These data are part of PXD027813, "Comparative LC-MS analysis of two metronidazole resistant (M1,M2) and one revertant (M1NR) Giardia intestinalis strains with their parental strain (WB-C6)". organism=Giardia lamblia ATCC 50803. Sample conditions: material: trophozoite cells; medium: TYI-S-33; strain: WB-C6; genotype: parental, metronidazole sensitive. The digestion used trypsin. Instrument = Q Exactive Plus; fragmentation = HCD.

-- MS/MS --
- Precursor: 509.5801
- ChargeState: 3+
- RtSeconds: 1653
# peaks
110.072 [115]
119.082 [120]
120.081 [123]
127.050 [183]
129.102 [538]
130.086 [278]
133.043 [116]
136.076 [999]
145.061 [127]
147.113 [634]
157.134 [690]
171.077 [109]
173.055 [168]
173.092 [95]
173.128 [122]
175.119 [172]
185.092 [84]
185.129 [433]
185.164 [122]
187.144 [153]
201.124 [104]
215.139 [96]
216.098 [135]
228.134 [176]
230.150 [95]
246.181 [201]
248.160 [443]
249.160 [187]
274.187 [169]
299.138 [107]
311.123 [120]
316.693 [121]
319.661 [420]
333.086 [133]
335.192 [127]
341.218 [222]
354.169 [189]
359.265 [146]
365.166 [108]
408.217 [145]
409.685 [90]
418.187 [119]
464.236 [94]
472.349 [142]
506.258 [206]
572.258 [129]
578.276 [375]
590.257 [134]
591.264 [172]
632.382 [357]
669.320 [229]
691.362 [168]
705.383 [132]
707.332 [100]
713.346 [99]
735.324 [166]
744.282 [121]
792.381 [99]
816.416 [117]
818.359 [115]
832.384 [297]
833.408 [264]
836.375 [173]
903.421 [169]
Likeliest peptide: TC(+57.02)RPGYTINTDTK
Conf.: 50%
Other possibilities: TC(+57.02)RPGYTLNTDTK, 50%
Measured neutral mass: 1525.718 Da
Labelled peaks for the first candidate:
136.08,imm Y
147.11,y1
129.10,y1-18
248.16,y2
578.28,y5
130.09,y1-17
836.38,b7
691.36,y6
735.32,b6
572.26,b5
418.19,b3
133.04,imm C(cam)
818.36,b7-18
707.33,a6
713.35,y12(2+)
173.09,y3-18(2+)
230.15,y2-18
464.24,y4
409.69,b7-18(2+)